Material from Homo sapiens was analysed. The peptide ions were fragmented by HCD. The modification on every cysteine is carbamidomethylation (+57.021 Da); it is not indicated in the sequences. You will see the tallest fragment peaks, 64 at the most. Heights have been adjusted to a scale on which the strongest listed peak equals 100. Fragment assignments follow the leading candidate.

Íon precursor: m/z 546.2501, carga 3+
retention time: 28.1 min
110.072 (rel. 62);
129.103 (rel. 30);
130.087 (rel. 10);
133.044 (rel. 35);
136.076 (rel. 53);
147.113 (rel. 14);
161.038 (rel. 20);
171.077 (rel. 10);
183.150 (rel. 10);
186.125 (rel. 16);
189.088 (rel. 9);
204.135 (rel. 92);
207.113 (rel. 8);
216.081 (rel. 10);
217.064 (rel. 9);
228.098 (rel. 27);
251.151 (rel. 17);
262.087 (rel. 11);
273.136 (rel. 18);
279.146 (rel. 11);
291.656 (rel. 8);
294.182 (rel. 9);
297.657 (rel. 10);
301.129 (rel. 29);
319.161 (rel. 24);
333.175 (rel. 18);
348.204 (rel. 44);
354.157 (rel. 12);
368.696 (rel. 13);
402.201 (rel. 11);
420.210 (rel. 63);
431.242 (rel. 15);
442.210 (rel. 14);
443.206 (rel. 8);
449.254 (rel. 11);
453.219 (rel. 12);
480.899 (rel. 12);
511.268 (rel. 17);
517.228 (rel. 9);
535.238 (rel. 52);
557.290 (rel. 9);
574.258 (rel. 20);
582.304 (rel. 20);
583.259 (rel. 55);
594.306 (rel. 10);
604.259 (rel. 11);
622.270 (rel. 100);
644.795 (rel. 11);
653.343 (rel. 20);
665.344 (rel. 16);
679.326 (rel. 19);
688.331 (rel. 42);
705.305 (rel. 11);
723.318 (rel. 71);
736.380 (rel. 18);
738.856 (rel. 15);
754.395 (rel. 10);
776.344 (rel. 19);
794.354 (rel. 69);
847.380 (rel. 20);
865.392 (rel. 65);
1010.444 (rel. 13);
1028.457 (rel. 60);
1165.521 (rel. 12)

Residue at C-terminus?
The residue is lysine (K).

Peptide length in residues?
15 residues long.

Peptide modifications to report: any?
No reportable modification.

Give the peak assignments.
110.072 is immonium H, 129.103 is y1-H2O, 130.087 is y1-NH3, 133.044 is a1, 136.076 is immonium Y, 147.113 is y1, 171.077 is internal TS-H2O, 186.125 is y2-H2O, 189.088 is internal TS, 204.135 is y2, 251.151 is internal LH, 262.087 is b2, 273.136 is internal HY-CO, 301.129 is internal HY, 319.161 is y3, 348.204 is internal PLH, 402.201 is y4-H2O, 420.210 is y4, 443.206 is internal HYAA, 449.254 is internal TPLH, 511.268 is internal PLHY, 517.228 is y5-H2O, 535.238 is y5, 574.258 is y11-H2O++, 582.304 is internal PLHYA, 583.259 is y11++, 604.259 is y6-H2O, 622.270 is y6, 653.343 is internal PLHYAA, 679.326 is y13-H2O++, 688.331 is y13++, 705.305 is y7-H2O, 723.318 is y7, 738.856 is y14++, 776.344 is y8-H2O, 794.354 is y8, 847.380 is y9-H2O, 865.392 is y9, 1010.444 is y10-H2O, 1028.457 is y10, 1165.521 is y11

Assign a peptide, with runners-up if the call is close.
CTPLHYAATSDTDGK - 0.99

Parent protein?
Serine/threonine-protein phosphatase 6 regulatory ankyrin repeat subunit A (ANKRD28, O15084), residues 472 to 486.

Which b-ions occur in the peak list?
b2.

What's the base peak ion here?
It is y6 at m/z 622.270: the last 6 residues (SDTDGK), charge 1+.

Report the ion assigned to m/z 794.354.
That peak, m/z 794.354, is y8: the last 8 residues (ATSDTDGK), charge 1+.